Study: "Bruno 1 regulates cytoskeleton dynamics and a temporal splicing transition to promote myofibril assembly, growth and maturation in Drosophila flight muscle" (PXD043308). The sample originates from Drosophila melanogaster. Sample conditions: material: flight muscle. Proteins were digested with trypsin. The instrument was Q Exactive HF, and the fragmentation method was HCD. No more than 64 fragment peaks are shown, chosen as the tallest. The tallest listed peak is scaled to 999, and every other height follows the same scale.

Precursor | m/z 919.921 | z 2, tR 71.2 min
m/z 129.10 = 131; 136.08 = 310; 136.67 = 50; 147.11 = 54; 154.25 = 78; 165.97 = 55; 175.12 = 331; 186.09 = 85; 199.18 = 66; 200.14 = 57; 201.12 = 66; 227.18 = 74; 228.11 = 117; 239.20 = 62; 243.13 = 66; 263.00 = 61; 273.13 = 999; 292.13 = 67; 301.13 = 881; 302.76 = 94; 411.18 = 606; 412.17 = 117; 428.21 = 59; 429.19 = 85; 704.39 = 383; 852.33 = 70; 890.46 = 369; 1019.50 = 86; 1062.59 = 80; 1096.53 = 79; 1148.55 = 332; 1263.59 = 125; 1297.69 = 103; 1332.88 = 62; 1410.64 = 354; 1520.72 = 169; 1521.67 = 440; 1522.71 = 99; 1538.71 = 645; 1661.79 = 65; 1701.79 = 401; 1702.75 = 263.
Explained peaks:
| m/z | ion |
|---|---|
| 136.08 | immonium Y |
| 175.12 | y1 |
| 273.13 | a2 |
| 292.13 | internal-YQ |
| 301.13 | b2 |
| 411.18 | b3-18 |
| 429.19 | b3 |
| 704.39 | y5 |
| 890.46 | y6 |
| 1019.50 | y7 |
| 1148.55 | y8 |
| 1263.59 | y9 |
| 1410.64 | y10 |
| 1520.72 | y11-18 |
| 1521.67 | y11-17 |
| 1538.71 | y11 |
| 1701.79 | y12 |
Peptide: HYQFDEEWPFWVR (0.99)
PTMs: none; Elemental formula: C90H111N21O22; Bond coverage: 9 of 12; Protein: LD23292p (Mcr, Q9VLT3); Position in protein: 444-456